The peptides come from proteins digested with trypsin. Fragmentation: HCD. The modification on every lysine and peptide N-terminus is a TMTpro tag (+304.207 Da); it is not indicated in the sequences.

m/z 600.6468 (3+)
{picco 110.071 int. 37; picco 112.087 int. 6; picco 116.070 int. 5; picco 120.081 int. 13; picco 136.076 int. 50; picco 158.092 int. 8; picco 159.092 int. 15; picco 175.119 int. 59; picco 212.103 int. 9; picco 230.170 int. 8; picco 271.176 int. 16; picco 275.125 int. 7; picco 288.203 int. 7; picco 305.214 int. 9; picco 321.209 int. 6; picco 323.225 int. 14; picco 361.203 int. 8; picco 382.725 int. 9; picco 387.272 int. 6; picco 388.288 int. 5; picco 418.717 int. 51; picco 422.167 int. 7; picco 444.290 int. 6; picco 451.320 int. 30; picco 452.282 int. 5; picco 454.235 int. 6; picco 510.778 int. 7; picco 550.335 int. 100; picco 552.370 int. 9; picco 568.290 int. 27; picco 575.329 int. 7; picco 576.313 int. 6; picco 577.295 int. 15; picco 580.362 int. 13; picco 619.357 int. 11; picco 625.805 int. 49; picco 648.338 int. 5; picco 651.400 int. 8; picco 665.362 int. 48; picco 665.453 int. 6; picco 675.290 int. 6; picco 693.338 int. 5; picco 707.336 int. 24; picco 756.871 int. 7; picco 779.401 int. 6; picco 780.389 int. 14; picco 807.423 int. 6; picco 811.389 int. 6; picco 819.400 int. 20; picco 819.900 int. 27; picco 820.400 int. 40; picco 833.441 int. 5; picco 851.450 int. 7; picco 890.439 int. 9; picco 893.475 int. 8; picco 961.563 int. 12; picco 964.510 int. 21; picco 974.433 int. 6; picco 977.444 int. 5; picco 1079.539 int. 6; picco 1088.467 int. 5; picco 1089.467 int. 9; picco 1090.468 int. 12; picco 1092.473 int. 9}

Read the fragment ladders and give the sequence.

The precursor m/z of 600.6468 at charge 3+ translates to a neutral mass of 1798.919 Da.

Series: y; read from: C-terminus; start: water plus a proton (19.018):
y1 175.119: +156.101 = R
y2 288.203: +113.084 = L/I
y3 387.272: +99.069 = V
y4 550.335: +163.063 = Y
y5 665.362: +115.027 = perhaps D
y6 780.389: +115.027 = D
y7 893.475: +113.086 = L/I
y8 964.510: +71.035 = A
y9 1079.539: +115.029 = D
Going from the last y ion to the whole peptide (MH+): 720.39 = unidentified residues

From these steps alone: [720.39]DALD[115.027]YVLR. Mass does not tell L from I, so L stands for either.

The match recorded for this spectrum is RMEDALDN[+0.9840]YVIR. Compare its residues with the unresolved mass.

720.39 Da is [+304.2071]-RME, whose residues add up to 720.391.
115.027 Da is N[+0.9840], whose residues add up to 115.027.
Total: 1798.921 Da calculated, 1798.919 Da from the precursor.

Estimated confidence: secure
Matched peaks:
y1 175.119
y2 288.203
y3 387.272
y4 550.335
y5 665.362
y6 780.389
y7 893.475
y8 964.510
y9 1079.539
b3++ 361.203
b4++ 418.717
b5++ 454.235
b6++ 510.778
b7++ 568.290
b8++ 625.805
b9++ 707.336
b10++ 756.871
y1-NH3 158.092
y2-NH3 271.176
y5-NH3 648.338
b2-NH3 575.329
b4-NH3 819.400
b5-NH3 890.439
immonium R-NH3 112.087
immonium Y 136.076
cleaved tag 305.214